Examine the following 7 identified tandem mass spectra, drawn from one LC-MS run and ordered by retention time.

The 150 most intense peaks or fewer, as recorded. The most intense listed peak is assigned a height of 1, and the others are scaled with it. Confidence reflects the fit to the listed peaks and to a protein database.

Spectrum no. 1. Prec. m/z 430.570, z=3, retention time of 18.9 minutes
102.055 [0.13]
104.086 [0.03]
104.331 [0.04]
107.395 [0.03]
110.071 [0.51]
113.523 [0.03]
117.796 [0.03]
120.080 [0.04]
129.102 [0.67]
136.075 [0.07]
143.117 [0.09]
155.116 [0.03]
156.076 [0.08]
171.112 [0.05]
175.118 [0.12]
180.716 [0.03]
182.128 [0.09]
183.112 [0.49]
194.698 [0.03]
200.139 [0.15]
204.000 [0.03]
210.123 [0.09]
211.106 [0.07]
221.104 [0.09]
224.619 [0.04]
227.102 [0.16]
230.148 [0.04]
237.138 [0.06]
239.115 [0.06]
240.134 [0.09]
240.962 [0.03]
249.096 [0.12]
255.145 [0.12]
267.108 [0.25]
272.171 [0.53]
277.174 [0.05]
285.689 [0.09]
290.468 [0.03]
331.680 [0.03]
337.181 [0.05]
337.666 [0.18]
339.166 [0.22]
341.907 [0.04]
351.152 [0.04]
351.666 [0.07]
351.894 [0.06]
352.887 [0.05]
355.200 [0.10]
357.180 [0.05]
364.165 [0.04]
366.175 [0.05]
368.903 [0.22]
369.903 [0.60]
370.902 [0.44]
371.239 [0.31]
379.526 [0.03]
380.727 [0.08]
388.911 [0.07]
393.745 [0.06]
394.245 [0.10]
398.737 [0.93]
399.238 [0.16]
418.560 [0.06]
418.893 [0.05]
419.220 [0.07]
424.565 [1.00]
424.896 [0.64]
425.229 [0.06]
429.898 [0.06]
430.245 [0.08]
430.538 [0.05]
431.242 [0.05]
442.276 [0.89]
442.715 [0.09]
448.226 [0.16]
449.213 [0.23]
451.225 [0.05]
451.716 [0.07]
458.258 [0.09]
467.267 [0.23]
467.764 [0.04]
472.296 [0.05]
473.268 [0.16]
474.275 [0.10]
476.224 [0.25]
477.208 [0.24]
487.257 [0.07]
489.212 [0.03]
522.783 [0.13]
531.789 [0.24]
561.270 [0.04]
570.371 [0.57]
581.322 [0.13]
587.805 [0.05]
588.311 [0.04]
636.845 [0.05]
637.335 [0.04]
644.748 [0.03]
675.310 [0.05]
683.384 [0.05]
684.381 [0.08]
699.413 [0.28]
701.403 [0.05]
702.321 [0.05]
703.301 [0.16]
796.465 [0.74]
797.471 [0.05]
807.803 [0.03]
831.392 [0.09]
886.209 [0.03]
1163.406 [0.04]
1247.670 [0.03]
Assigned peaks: 175.12 is y1 +R; 272.17 is y2 +P; 442.28 is y4 +AV; 570.37 is y5 +K; 285.69 is y5 2+; 699.41 is y6 +E; 796.47 is y7 +P; 398.74 is y7 2+; 467.27 is y8 2+ +H; 531.79 is y9 2+ +E; 581.32 is y10 2+ +V; 357.18 is b3 +QVE; 255.15 is y2-NH3; 277.17 is y5-NH3 2+; 458.26 is y8-H2O 2+; 522.78 is y9-H2O 2+; 210.12 is b2-H2O; 211.11 is b2-NH3; 339.17 is b3-H2O; 476.22 is b4-H2O; 477.21 is b4-NH3; 702.32 is b6-H2O; 703.30 is b6-NH3; 351.67 is b6-H2O 2+; 831.39 is b7-NH3; 451.23 is b8-H2O 2+; 200.14 is a2; 424.57 is precursor-H2O 3+; 143.12 is int AV-CO; 171.11 is int AV; 227.10 is int PE; 239.12 is int EH-CO; 249.10 is int EH-H2O; 267.11 is int EH; 355.20 is int PEK; 366.18 is int VEH; 102.06 is imm E; 110.07 is imm H; 399.24 is y7 2+ 13C; 424.90 is precursor-H2O 3+ 13C; 425.23 is precursor-H2O 3+ 13C2; 797.47 is y7 13C
Candidates, best first: {"QVEHPEKAVPR": "secure"}
Formula: C56H92N18O17

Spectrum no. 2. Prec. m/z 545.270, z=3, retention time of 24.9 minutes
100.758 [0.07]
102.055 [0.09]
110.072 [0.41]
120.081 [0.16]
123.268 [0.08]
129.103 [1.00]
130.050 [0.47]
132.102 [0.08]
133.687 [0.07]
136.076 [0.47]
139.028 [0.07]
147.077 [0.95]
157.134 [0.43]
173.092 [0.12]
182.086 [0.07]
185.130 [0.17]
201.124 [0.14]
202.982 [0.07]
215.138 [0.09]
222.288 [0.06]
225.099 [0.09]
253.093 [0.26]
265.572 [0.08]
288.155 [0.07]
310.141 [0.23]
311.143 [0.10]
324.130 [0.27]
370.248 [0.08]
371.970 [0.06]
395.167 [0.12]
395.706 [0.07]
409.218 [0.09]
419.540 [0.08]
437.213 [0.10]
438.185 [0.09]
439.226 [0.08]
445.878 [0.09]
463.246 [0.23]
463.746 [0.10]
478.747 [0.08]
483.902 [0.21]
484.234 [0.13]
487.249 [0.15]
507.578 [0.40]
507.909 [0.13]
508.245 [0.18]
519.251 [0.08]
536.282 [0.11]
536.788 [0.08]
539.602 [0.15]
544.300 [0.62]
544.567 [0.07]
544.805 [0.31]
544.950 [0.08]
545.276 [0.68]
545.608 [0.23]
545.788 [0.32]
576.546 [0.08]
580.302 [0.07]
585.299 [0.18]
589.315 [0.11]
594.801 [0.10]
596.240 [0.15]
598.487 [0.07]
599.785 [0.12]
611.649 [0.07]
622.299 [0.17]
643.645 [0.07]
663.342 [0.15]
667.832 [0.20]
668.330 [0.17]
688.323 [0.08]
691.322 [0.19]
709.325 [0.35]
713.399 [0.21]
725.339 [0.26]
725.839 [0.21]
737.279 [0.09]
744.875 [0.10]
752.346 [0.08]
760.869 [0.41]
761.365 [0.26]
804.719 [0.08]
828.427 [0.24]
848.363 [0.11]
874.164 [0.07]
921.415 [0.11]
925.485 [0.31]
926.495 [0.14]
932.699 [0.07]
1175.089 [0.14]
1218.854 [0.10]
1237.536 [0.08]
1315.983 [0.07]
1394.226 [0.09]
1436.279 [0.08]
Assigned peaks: 147.08 is y1 +Q; 310.14 is y2 +Y; 585.30 is y4 +KF; 713.40 is y5 +K; 828.43 is y6 +N[Deamidated]; 925.49 is y7 +P; 463.25 is y7 2+; 667.83 is y11 2+; 725.34 is y12 2+ +D; 483.90 is y12 3+; 760.87 is y13 2+ +A; 507.58 is y13 3+; 185.13 is b2 +LA; 437.21 is b4 +DH; 508.25 is b5 +A; 622.30 is b6 +N; 709.33 is b7 +S; 921.42 is b9 +PN[Deamidated]; 130.05 is y1-NH3; 752.35 is y13-NH3 2+; 691.32 is b7-H2O; 580.30 is b11-H2O 2+; 157.13 is a2; 409.22 is a4; 539.60 is precursor-NH3 3+; 545.28 is precursor 3+; 225.10 is int DH-CO; 253.09 is int DH; 311.14 is int FY; 324.13 is int ADH; 395.17 is int ADHA; 110.07 is imm H; 120.08 is imm F; 136.08 is imm Y; 463.75 is y7 2+ 13C; 484.23 is y12 3+ 13C; 507.91 is y13 3+ 13C; 545.61 is precursor 3+ 13C; 668.33 is y11 2+ 13C; 725.84 is y12 2+ 13C; 761.37 is y13 2+ 13C; 926.50 is y7 13C
Candidates, best first: {"LADHANSPN[Deamidated]KKFYQ": "secure"}
Formula: C73H108N20O23

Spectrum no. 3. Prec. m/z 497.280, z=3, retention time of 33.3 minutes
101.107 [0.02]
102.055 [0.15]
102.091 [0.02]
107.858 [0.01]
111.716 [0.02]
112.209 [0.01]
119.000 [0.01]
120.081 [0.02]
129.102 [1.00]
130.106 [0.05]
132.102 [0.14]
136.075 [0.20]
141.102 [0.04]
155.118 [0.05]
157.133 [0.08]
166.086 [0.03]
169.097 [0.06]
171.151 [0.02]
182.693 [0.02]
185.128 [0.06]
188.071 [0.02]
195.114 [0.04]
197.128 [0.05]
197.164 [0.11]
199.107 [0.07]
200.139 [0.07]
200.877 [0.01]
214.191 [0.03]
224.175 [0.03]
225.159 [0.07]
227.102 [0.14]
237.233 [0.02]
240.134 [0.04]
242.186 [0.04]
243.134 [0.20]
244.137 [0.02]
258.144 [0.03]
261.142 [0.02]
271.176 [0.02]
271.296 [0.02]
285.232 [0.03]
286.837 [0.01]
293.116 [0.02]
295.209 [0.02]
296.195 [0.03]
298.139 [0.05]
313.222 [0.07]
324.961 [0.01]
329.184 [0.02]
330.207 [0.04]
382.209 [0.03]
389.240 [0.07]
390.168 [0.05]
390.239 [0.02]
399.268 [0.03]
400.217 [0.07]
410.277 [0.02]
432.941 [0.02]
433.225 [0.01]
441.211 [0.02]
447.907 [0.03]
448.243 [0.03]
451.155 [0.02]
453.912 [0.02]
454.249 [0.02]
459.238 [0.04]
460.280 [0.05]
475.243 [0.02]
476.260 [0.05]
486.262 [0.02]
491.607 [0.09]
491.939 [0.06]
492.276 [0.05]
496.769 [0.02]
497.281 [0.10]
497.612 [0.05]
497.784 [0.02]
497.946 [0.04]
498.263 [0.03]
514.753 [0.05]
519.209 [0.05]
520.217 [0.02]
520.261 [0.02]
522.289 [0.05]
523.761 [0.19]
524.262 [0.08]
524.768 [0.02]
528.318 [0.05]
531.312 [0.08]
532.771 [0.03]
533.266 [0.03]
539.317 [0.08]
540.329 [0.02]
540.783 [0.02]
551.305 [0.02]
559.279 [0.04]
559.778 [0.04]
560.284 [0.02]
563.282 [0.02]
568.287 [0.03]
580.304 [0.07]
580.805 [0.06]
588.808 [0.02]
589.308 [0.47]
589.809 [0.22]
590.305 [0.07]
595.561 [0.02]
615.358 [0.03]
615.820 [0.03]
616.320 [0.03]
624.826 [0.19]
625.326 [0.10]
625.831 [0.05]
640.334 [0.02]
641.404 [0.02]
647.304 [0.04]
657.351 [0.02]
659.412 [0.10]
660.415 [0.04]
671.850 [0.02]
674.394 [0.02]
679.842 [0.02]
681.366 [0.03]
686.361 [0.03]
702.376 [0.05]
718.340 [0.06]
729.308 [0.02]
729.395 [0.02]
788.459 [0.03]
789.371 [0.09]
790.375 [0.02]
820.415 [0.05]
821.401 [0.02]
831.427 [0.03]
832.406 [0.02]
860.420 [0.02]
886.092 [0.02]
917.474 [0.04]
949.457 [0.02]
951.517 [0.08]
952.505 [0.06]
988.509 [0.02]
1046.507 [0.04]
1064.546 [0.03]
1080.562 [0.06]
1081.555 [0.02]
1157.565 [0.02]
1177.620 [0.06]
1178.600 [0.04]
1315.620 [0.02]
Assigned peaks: 132.10 is y1 +L; 261.14 is y2 +E; 389.24 is y3 +K; 460.28 is y4 +A; 531.31 is y5 +A; 659.41 is y6 +K; 330.21 is y6 2+; 788.46 is y7 +E; 951.52 is y8 +Y; 476.26 is y8 2+; 1080.56 is y9 +E; 540.78 is y9 2+; 1177.62 is y10 +P; 589.31 is y10 2+; 624.83 is y11 2+ +A; 681.37 is y12 2+ +L; 242.19 is b2 +KL; 313.22 is b3 +A; 410.28 is b4 +P; 539.32 is b5 +E; 702.38 is b6 +Y; 831.43 is b7 +E; 551.31 is b10 2+ +KAA; 615.36 is b11 2+ +K; 243.13 is y2-H2O; 641.40 is y6-H2O; 580.30 is y10-H2O 2+; 615.82 is y11-H2O 2+; 224.18 is b2-H2O; 225.16 is b2-NH3; 295.21 is b3-H2O; 296.20 is b3-NH3; 197.13 is b4-NH3 2+; 522.29 is b5-NH3; 101.11 is a1; 214.19 is a2; 285.23 is a3; 491.61 is precursor-NH3 3+; 497.28 is precursor 3+; 141.10 is int AP-CO; 157.13 is int LA-CO; 169.10 is int AP; 185.13 is int LA; 199.11 is int PE-CO; 200.14 is int KA; 227.10 is int PE; 240.13 is int EK-H2O; 258.14 is int EK; 271.18 is int KAA; 293.12 is int EY; 298.14 is int APE; 329.18 is int EKA; 390.17 is int PEY; 400.22 is int EKAA; 519.21 is int PEYE; 647.30 is int PEYEK; 718.34 is int PEYEKA; 102.06 is imm E; 136.08 is imm Y; 244.14 is y2-H2O 13C; 491.94 is precursor-NH3 3+ 13C; 492.28 is precursor-NH3 3+ 13C2; 497.61 is precursor 3+ 13C; 497.95 is precursor 3+ 13C2; 520.22 is int PEYE 13C; 580.81 is y10-H2O 2+ 13C; 589.81 is y10 2+ 13C; 590.31 is y10 2+ 13C2; 616.32 is y11-H2O 2+ 13C; 625.33 is y11 2+ 13C; 625.83 is y11 2+ 13C2; 660.42 is y6 13C
Candidates, best first: {"KLAPEYEKAAKEL": "secure"}
Formula: C68H112N16O21

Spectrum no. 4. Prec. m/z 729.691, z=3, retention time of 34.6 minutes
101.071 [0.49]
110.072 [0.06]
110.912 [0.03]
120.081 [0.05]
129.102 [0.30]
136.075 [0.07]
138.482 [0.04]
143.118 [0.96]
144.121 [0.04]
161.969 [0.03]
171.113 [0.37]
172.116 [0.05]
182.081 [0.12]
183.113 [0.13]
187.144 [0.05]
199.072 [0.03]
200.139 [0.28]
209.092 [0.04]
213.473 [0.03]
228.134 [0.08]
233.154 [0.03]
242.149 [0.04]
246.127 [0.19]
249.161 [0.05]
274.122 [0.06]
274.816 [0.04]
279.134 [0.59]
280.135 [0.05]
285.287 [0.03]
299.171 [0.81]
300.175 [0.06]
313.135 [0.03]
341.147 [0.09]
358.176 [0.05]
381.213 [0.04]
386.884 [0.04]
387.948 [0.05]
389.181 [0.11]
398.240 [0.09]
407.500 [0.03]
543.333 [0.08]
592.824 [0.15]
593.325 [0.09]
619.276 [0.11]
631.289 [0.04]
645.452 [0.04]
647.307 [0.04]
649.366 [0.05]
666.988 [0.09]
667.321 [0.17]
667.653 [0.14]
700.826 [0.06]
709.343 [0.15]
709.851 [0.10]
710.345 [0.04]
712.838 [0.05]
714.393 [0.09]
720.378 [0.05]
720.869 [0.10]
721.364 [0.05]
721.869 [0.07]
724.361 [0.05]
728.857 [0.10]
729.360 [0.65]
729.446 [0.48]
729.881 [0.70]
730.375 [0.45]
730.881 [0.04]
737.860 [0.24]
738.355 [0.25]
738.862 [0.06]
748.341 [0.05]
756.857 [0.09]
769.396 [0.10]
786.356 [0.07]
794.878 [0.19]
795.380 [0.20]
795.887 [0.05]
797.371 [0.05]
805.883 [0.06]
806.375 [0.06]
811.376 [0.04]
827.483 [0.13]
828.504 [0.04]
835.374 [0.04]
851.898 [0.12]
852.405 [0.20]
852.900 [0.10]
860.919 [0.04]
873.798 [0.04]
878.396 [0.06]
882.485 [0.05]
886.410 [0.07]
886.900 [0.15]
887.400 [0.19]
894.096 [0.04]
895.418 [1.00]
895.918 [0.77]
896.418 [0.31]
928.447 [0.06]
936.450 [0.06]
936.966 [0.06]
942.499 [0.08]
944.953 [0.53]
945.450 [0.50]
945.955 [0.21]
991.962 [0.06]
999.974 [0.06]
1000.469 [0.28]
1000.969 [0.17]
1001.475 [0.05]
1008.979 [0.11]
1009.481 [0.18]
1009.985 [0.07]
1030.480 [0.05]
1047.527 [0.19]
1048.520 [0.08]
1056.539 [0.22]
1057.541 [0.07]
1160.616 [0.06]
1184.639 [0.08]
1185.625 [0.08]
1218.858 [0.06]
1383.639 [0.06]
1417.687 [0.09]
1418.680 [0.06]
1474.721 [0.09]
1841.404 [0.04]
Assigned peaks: 182.08 is y1 +Y; 279.13 is y2 +P; 619.28 is y5 +PDQ; 1047.53 is y9; 1160.62 is y10 +L; 1417.69 is y12 +PC[Carbamidomethyl]; 709.34 is y12 2+; 1474.72 is y13 +G; 737.86 is y13 2+; 794.88 is y14 2+ +N; 851.90 is y15 2+ +N; 895.42 is y16 2+ +S; 944.95 is y17 2+ +V; 1008.98 is y18 2+ +Q; 171.11 is b2 +GI; 299.17 is b3 +Q; 398.24 is b4 +V; 389.18 is y3-H2O; 700.83 is y12-NH3 2+; 886.41 is y16-H2O 2+; 886.90 is y16-NH3 2+; 936.45 is y17-NH3 2+; 999.97 is y18-H2O 2+; 1000.47 is y18-NH3 2+; 381.21 is b4-NH3; 143.12 is a2; 200.14 is int QV-CO; 228.13 is int QV; 242.15 is int IQ; 246.13 is int C[Carbamidomethyl]L-CO; 274.12 is int C[Carbamidomethyl]L; 341.15 is int PDQ; 101.07 is imm Q; 136.08 is imm Y; 144.12 is a2 13C; 172.12 is b2 13C; 280.14 is y2 13C; 300.18 is b3 13C; 709.85 is y12 2+ 13C; 738.36 is y13 2+ 13C; 738.86 is y13 2+ 13C2; 795.38 is y14 2+ 13C; 795.89 is y14 2+ 13C2; 852.41 is y15 2+ 13C; 852.90 is y15 2+ 13C2; 887.40 is y16-NH3 2+ 13C; 895.92 is y16 2+ 13C; 896.42 is y16 2+ 13C2; 945.45 is y17 2+ 13C; 945.96 is y17 2+ 13C2; 1000.97 is y18-NH3 2+ 13C; 1001.48 is y18-NH3 2+ 13C2; 1009.48 is y18 2+ 13C; 1009.99 is y18 2+ 13C2; 1418.68 is y12 13C
Candidates, best first: {"GIQVSNNGPC[Carbamidomethyl]LGSRKPDQPY": "secure"}
Formula: C92H147N29O31S

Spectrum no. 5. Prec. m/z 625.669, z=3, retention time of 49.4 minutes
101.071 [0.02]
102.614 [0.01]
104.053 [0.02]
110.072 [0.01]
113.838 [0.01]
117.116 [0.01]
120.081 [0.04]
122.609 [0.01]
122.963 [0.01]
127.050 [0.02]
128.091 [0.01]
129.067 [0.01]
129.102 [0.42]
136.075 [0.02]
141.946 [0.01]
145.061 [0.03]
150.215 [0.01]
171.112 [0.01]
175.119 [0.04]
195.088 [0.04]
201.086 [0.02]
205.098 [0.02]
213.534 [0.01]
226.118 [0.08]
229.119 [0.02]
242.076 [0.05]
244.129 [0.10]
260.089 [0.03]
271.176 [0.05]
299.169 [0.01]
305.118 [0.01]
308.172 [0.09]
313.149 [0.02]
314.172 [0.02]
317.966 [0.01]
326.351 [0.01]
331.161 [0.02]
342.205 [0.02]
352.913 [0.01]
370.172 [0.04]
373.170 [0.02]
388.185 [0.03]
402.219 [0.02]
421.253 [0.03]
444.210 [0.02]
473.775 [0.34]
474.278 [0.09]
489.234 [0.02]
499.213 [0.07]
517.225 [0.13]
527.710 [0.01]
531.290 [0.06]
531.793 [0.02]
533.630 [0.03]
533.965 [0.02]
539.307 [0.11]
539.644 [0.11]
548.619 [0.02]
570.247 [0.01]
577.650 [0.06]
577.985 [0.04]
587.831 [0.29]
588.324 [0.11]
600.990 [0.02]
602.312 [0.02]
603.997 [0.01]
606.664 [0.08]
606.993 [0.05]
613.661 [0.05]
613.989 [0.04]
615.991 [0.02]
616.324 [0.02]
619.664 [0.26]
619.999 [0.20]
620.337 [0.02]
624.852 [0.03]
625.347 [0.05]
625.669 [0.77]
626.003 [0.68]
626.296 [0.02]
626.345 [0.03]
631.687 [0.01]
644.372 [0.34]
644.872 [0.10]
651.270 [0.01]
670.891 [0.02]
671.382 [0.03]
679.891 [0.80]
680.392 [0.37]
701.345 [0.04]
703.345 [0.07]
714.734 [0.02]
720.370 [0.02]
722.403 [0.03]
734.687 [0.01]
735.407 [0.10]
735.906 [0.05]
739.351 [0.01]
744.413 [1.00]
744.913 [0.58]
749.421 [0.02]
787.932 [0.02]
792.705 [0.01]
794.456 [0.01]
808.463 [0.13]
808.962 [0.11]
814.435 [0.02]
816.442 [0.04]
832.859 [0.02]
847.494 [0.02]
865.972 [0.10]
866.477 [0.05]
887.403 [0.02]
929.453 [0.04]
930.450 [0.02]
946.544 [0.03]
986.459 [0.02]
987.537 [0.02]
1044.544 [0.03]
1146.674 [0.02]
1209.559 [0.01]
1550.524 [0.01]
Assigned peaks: 175.12 is y1 +R; 720.37 is y6; 946.54 is y8 +II; 473.78 is y8 2+; 531.29 is y9 2+ +D; 587.83 is y10 2+ +L; 644.37 is y11 2+ +I; 679.89 is y12 2+ +A; 744.41 is y13 2+ +E; 808.46 is y14 2+ +K; 539.31 is y14 3+; 865.97 is y15 2+ +D; 577.65 is y15 3+; 606.66 is y16 3+ +S; 145.06 is b2 +GS; 260.09 is b3 +D; 388.19 is b4 +K; 517.23 is b5 +E; 701.35 is b7 +AI; 814.44 is b8 +L; 929.45 is b9 +D; 703.35 is y6-NH3; 1044.54 is y9-NH3; 670.89 is y12-H2O 2+; 671.38 is y12-NH3 2+; 735.41 is y13-H2O 2+; 127.05 is b2-H2O; 242.08 is b3-H2O; 370.17 is b4-H2O; 499.21 is b5-H2O; 570.25 is b6-H2O; 489.23 is a5; 619.66 is precursor-H2O 3+; 625.67 is precursor 3+; 201.09 is int EA; 229.12 is int LD; 244.13 is int DK; 313.15 is int SDK-H2O; 314.17 is int EAI; 331.16 is int SDK; 342.21 is int ILD; 373.17 is int DKE; 444.21 is int DKEA; 474.28 is y8 2+ 13C; 531.79 is y9 2+ 13C; 539.64 is y14 3+ 13C; 577.99 is y15 3+ 13C; 606.99 is y16 3+ 13C; 620.00 is precursor-H2O 3+ 13C; 620.34 is precursor-H2O 3+ 13C2; 626.00 is precursor 3+ 13C; 644.87 is y11 2+ 13C; 680.39 is y12 2+ 13C; 735.91 is y13-H2O 2+ 13C; 744.91 is y13 2+ 13C; 808.96 is y14 2+ 13C; 866.48 is y15 2+ 13C; 930.45 is b9 13C
Candidates, best first: {"GSDKEAILDIITSRSNR": "secure"}
Formula: C77H135N25O29

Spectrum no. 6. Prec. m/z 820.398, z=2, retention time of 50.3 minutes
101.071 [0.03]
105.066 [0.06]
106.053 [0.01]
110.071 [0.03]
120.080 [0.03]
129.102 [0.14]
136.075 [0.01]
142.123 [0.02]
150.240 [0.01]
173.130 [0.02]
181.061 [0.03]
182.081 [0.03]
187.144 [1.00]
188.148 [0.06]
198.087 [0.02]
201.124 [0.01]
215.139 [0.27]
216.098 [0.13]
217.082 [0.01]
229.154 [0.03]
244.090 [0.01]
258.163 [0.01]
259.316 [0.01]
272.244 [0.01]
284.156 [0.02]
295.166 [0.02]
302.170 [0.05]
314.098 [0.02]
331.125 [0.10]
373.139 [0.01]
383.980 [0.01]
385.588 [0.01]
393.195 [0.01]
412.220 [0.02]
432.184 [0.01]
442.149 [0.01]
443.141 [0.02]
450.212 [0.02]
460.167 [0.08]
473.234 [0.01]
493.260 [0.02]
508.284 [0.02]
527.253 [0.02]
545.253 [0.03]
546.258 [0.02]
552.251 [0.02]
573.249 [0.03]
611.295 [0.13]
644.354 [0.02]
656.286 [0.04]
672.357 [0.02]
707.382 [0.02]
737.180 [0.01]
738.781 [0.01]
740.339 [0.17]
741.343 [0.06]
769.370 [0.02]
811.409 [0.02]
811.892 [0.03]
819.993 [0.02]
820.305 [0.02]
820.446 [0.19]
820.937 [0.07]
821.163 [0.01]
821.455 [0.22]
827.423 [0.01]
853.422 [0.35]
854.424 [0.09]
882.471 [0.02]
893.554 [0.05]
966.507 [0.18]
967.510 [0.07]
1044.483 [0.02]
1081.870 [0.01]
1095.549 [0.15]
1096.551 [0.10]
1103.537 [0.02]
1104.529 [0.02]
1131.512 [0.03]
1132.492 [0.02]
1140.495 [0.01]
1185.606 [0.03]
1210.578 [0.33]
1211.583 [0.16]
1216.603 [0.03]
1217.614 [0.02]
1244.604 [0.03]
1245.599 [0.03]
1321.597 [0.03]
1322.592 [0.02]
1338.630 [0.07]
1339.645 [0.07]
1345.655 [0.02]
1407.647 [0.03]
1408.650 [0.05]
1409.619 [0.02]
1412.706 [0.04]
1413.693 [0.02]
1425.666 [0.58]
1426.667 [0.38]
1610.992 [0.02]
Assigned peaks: 182.08 is y1 +Y; 295.17 is y2 +L; 611.30 is y4 +RC[Carbamidomethyl]; 740.34 is y5 +E; 853.42 is y6 +L; 966.51 is y7 +I; 1095.55 is y8 +E; 1210.58 is y9 +D; 1338.63 is y10 +Q; 1425.67 is y11 +S; 215.14 is b2 +TI; 302.17 is b3 +S; 545.25 is b5 +QD; 1185.61 is b10; 1321.60 is y10-NH3; 1407.65 is y11-H2O; 1408.65 is y11-NH3; 412.22 is b4-H2O; 656.29 is b6-H2O; 769.37 is b7-H2O; 187.14 is a2; 811.89 is precursor-NH3 2+; 173.13 is int IS-CO; 198.09 is int SQ-H2O; 201.12 is int IS; 216.10 is int SQ; 244.09 is int QD; 331.13 is int SQD; 460.17 is int SQDE; 101.07 is imm Q; 136.08 is imm Y; 188.15 is a2 13C; 546.26 is b5 13C; 741.34 is y5 13C; 854.42 is y6 13C; 967.51 is y7 13C; 1096.55 is y8 13C; 1211.58 is y9 13C; 1322.59 is y10-NH3 13C; 1339.65 is y10 13C; 1426.67 is y11 13C
Candidates, best first: {"TISQDEILERC[Carbamidomethyl]LY": "probable"}
Formula: C70H114N18O25S

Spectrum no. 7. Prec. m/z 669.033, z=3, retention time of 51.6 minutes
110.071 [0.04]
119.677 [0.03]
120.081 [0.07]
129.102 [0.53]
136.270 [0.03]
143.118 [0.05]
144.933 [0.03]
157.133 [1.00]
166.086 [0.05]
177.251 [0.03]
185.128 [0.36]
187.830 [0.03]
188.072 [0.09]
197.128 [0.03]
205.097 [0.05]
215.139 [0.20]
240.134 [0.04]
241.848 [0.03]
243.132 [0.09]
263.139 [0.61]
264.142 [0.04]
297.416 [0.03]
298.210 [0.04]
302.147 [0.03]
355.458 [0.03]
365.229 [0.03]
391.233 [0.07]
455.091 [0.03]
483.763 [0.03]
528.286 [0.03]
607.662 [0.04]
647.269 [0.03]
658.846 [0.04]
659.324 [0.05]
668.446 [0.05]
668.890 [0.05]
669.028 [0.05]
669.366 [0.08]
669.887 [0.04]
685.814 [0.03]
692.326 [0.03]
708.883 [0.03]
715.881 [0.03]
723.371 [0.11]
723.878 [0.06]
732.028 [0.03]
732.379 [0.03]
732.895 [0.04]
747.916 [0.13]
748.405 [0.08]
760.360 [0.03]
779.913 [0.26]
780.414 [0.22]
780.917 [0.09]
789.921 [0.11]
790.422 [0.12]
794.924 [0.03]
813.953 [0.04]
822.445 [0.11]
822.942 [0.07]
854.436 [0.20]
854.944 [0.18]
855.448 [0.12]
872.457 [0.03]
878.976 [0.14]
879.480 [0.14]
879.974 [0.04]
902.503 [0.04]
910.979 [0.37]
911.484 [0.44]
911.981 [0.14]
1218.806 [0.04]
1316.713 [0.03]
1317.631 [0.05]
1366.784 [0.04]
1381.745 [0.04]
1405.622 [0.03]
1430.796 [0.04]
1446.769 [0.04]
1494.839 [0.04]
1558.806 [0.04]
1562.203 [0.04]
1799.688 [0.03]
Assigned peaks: 166.09 is y1 +F; 263.14 is y2 +P; 391.23 is y3 +K; 789.92 is y14 2+; 854.44 is y15 2+ +E; 910.98 is y16 2+ +L; 185.13 is b2 +AI; 298.21 is b3 +L; 1446.77 is y13-NH3; 822.45 is y15-CH4SO 2+; 878.98 is y16-CH4SO 2+; 157.13 is a2; 669.03 is precursor 3+; 215.14 is int LE-CO; 243.13 is int LE; 120.08 is imm F; 264.14 is y2 13C; 669.37 is precursor 3+ 13C; 790.42 is y14 2+ 13C; 822.94 is y15-CH4SO 2+ 13C; 854.94 is y15 2+ 13C; 855.45 is y15 2+ 13C2; 879.48 is y16-CH4SO 2+ 13C; 879.97 is y16-CH4SO 2+ 13C2; 911.48 is y16 2+ 13C; 911.98 is y16 2+ 13C2
Candidates, best first: {"AILEDM[Oxidation]VRLGKDSGLKPF": "probable"}
Formula: C89H149N23O27S

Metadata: Organism(s): Homo sapiens. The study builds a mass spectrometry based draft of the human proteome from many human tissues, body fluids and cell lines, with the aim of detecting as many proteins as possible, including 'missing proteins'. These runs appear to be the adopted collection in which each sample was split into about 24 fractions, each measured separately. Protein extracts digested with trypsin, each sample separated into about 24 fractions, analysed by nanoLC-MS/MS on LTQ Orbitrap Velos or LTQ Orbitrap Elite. How were the ions fragmented? By HCD.